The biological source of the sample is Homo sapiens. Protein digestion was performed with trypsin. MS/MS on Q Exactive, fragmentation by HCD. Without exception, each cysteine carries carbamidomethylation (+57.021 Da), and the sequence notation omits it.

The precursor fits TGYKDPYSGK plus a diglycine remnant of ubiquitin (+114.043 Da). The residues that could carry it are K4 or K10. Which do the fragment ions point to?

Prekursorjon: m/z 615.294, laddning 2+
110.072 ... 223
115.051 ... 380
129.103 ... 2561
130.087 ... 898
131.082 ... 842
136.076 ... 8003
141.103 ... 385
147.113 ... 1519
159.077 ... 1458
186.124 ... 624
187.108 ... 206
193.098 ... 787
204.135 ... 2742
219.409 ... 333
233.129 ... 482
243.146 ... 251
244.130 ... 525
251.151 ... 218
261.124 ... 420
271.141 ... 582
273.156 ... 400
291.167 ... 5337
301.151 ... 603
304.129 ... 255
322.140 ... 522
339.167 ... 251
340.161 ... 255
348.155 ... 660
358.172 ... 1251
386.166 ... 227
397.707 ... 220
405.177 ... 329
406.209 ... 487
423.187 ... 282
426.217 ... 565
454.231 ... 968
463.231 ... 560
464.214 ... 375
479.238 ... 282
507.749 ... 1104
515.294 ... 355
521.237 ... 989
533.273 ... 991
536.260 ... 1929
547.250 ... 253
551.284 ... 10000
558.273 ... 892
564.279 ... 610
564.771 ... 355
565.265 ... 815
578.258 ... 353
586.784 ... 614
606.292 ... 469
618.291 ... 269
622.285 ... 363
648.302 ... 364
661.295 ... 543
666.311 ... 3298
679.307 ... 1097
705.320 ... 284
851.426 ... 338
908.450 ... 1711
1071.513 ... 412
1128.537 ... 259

A modification at K4 accounts for y3 at 291.167, y5 at 551.284 and y6 at 666.311, whereas one at K10 does not. Modification site K4, peptide TGYK[GG]DPYSGK.

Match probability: 0.99
Fragment assignments: 147.113 (y1), 204.135 (y2), 291.167 (y3), 454.231 (y4), 551.284 (y5), 666.311 (y6), 908.450 (y7), 1071.513 (y8), 536.260 (y8^2+), 1128.537 (y9), 564.771 (y9^2+), 159.077 (b2), 322.140 (b3), 564.279 (b4), 679.307 (b5), 129.103 (y1-H2O), 130.087 (y1-NH3), 186.124 (y2-H2O), 187.108 (y2-NH3), 273.156 (y3-H2O), 533.273 (y5-H2O), 648.302 (y6-H2O), 304.129 (b3-H2O), 547.250 (b4-NH3), 661.295 (b5-H2O), 131.082 (a2), 606.292 (precursor-H2O^2+), 233.129 (int(PY-CO)), 261.124 (int(PY)), 348.155 (int(PYS)), 358.172 (int(K[GG]D)), 405.177 (int(PYSG)), 406.209 (int(YK[GG])), 463.231 (int(GYK[GG])), 521.237 (int(YK[GG]D)), 578.258 (int(GYK[GG]D)), 618.291 (int(YK[GG]DP)), 136.076 (Y immonium)